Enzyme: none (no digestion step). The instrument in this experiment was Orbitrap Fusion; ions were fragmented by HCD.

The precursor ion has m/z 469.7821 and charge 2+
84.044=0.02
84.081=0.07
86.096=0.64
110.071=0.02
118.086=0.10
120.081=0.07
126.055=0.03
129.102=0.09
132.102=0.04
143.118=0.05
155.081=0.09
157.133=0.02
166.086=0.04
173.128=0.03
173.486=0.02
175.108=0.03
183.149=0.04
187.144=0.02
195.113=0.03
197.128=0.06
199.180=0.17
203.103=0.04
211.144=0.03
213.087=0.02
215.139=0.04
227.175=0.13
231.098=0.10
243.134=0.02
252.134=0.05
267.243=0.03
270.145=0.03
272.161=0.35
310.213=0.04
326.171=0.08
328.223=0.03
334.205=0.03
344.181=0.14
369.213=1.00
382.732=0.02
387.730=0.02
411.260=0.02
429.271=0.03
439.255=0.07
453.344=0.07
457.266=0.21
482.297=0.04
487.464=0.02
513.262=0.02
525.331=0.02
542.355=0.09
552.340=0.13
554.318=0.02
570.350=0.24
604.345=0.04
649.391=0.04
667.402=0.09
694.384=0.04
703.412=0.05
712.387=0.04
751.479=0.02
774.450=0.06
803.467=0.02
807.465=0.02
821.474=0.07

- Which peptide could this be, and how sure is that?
  ILTELPPGV (99%)

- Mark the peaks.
  84.044 imm(E-18), 86.096 imm(L/I), 118.086 y1, 155.081 PG internal, 175.108 y2, 183.149 LP-28 internal, 187.144 LT-28 internal, 195.113 PP internal, 197.128 LT-18 internal, 199.180 a2, 203.103 TE-28 internal, 211.144 LP internal, 213.087 TE-18 internal, 215.139 LT internal, 227.175 b2, 231.098 TE internal, 243.134 EL internal, 252.134 PPG internal, 272.161 y3, 310.213 b3-18, 326.171 LTE-18 internal, 328.223 b3, 344.181 LTE internal, 369.213 y4, 429.271 a4, 439.255 b4-18, 457.266 b4, 482.297 y5, 542.355 a5, 552.340 b5-18, 570.350 b5, 649.391 b6-18, 667.402 b6, 712.387 y7, 803.467 b8-18, 807.465 y8-18, 821.474 b8

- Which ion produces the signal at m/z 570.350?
  Peak m/z 570.350 -> b5: the first 5 residues (ILTEL), charge 1+.

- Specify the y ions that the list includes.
  y1, y2, y3, y4, y5 and y7.